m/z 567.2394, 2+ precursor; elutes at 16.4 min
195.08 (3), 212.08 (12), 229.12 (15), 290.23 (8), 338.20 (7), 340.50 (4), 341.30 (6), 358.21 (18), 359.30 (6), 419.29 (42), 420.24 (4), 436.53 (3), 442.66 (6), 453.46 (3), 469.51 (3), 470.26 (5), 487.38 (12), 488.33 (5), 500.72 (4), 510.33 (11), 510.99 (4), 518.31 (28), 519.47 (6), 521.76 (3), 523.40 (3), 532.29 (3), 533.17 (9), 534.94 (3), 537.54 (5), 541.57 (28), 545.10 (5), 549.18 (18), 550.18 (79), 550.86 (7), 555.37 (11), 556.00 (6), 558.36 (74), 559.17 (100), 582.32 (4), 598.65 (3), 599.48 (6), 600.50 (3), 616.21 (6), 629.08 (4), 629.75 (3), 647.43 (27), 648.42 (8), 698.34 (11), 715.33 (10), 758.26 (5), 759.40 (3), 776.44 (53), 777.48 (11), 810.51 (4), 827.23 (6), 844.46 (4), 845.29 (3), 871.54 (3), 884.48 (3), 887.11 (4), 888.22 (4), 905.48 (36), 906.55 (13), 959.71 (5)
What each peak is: {"559.17": "prec-NH3²⁺", "558.36": "prec-H2O²⁺", "776.44": "y6", "419.29": "y3", "905.48": "y7", "518.31": "y4", "647.43": "y5", "358.21": "b3", "229.12": "b2", "906.55": "y7+i", "487.38": "b4", "212.08": "b2-NH3", "510.33": "y8²⁺", "777.48": "y6+i", "698.34": "b6-NH3", "715.33": "b6", "290.23": "y2", "648.42": "y5+i", "616.21": "b5", "519.47": "y4+i", "341.30": "b3-NH3", "359.30": "b3+i", "488.33": "b4+i", "470.26": "b4-NH3", "844.46": "b7", "420.24": "y3+i", "845.29": "b7+i"}
Peptide call: NNEEEVEDR (confidence 99%)
PTMs: none
Theoretical neutral mass: 1132.4633 Da
Error: +0.9 ppm
Backbone bonds with an ion: 7 of 8
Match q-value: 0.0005
Stretches of unproven order: D8-R9

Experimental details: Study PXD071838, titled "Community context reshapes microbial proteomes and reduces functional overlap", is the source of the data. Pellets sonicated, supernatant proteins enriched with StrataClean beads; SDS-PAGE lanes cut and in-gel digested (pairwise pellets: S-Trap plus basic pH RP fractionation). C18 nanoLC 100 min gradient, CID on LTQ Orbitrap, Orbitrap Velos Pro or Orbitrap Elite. Protease for the digest: trypsin. The technique used to fragment the peptides was CID. Fragment masses are of low resolution, good to about 0.5 m/z.